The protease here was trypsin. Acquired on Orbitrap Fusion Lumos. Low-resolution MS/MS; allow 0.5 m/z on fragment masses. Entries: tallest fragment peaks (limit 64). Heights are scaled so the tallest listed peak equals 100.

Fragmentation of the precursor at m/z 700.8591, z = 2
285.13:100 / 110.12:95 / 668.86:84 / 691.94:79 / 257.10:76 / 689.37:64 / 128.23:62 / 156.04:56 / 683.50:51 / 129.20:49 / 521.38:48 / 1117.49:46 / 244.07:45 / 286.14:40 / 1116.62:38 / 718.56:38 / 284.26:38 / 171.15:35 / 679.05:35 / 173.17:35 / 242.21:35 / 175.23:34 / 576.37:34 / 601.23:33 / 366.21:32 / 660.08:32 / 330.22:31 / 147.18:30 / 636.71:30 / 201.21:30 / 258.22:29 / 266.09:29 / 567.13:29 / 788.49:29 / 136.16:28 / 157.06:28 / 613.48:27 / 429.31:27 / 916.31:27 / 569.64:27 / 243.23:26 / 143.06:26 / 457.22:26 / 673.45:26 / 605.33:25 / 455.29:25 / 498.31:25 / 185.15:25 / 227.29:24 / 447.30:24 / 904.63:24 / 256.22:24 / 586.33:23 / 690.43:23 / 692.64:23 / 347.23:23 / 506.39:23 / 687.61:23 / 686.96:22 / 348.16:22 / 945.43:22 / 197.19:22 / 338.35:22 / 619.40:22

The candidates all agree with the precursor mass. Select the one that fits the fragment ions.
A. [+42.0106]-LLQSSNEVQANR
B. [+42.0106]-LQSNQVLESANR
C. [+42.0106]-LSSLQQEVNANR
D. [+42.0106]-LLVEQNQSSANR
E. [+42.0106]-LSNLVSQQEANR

B fits best.

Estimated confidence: 0.90
Peak labels:
691.94	parent-H2O^2
689.37	y6
128.23	a1
156.04	b1
1117.49	y10
284.26	b2
175.23	y1
576.37	y5
266.09	b2-H2O
788.49	y7
613.48	b5
429.31	y4-H2O
916.31	y8
457.22	a4
447.30	y4
256.22	a2
690.43	y6 M+1